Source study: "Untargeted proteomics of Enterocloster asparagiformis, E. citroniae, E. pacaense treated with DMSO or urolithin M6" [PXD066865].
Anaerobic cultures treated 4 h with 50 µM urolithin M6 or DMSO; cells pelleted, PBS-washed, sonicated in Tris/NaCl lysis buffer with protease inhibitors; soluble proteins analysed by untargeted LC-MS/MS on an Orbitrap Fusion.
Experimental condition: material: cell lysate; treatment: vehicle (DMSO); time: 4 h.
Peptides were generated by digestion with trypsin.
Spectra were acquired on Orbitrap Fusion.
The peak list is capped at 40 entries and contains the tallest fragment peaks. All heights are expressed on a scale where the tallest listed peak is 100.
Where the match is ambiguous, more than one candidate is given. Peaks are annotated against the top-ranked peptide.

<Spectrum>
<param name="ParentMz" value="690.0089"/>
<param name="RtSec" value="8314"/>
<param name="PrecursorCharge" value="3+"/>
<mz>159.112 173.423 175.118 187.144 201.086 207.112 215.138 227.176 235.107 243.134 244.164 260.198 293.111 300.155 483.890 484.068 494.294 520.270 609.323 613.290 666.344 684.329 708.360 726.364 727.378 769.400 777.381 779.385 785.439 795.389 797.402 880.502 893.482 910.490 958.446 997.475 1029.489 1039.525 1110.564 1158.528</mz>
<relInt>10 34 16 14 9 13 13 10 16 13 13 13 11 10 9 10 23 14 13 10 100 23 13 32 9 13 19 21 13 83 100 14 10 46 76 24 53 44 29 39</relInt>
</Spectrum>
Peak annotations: internal-TL-CO = 187.144, internal-EA = 201.086, internal-AY-CO = 207.112, internal-TL = 215.138, internal-AY = 235.107, internal-IE = 243.134, y2+ = 260.198, internal-YE = 293.111, internal-DAI = 300.155, y4+ = 494.294, y5+ = 609.323, y6+ = 666.344, precursor-NH3+++ = 684.329, b7-H2O+ = 708.360, b7+ = 726.364, y7-H2O+ = 777.381, b8-H2O+ = 779.385, y7+ = 795.389, b8+ = 797.402, b9+ = 910.490, y8+ = 958.446, y9+ = 1029.489, b10+ = 1039.525, b11+ = 1110.564, y10+ = 1158.528
First choice: IPETLGDAIEAYEGDSFIK - 98%
Modifications: none
Theoretical neutral mass: 2067.0048 Da
Matched intensity: 80%
Cleavages seen: 10 of 18
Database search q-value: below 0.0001
Protein: Glutamine synthetase (glnA, A0A3E2VRK0)
Protein positions: 389-407
Protein's organism: Enterocloster citroniae
Neutral mass: 2067.005 Da
Order taken from the database: I1-D7, S16-F17, I18-K19